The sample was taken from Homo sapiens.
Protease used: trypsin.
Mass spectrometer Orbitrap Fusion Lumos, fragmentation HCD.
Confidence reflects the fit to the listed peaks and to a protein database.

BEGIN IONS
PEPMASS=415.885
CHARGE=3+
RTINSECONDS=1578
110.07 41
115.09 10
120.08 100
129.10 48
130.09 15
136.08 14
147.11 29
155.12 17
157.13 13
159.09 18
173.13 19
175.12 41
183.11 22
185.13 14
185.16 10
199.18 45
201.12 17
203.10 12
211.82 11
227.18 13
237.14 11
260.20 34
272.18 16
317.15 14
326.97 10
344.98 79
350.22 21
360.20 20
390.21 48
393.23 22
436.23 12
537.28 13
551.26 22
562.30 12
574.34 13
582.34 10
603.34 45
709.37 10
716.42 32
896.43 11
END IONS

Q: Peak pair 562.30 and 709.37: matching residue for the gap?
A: It works out to 147.07, which fits phenylalanine (F) (residue mass 147.07).

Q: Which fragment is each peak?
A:
- 175.12: y1
- 390.21: y3
- 537.28: y4
- 896.43: y7
- 350.22: b3
- 562.30: b5
- 709.37: b6
- 185.16: a2
- 110.07: imm. H
- 120.08: imm. F

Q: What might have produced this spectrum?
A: LVHPDFFSQR
Confidence in the match: very strong, 99%

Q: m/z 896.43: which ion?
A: m/z 896.43 corresponds to y7, i.e. the last 7 residues (PDFFSQR), charge 1+.